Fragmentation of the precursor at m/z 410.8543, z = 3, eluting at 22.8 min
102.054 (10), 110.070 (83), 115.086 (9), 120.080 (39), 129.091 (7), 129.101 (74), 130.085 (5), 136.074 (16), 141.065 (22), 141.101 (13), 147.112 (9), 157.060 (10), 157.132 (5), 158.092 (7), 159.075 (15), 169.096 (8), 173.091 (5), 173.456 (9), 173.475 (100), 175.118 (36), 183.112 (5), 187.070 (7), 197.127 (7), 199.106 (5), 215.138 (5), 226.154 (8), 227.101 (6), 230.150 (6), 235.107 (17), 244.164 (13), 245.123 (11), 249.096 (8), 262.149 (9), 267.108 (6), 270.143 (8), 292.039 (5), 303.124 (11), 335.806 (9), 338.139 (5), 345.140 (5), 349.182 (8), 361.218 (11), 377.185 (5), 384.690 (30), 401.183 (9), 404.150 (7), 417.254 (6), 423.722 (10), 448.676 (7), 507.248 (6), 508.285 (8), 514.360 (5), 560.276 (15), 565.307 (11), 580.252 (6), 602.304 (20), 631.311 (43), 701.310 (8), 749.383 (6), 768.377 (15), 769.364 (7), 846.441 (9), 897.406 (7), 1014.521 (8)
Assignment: ADFEHAEQQR (99%)
PTMs: none
Elemental formula: C51H75N17O19
Theoretical neutral mass: 1229.5425 Da
Precursor mass error: -1.2 ppm
Share of listed intensity explained: 34%
Bond coverage: 7 of 9
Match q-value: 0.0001
Source protein: Plectin (ROHU_003979, A0A498NRH8)
Location: 1632-1641
Measured neutral mass: 1229.541 Da
Order not shown by the fragments: E7-Q9
Marked peaks: {"immonium E": 102.05, "immonium H": 110.07, "immonium F": 120.08, "y1-17": 158.09, "a2": 159.08, "y1": 175.12, "b2": 187.07, "y6(2+)": 384.69, "y4": 560.28, "y9(2+)": 580.25, "y5": 631.31, "y6": 768.38, "y7": 897.41}

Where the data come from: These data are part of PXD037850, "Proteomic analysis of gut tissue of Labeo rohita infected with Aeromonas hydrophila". Organism: Labeo rohita. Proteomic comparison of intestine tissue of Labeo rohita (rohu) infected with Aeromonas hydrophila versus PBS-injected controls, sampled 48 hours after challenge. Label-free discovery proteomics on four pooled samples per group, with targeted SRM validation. Experimental condition: material: intestine tissue; treatment: vehicle (PBS injection); time: 48 hours post infection. Enzyme used for proteolysis: trypsin. Measured on Orbitrap Fusion (HCD).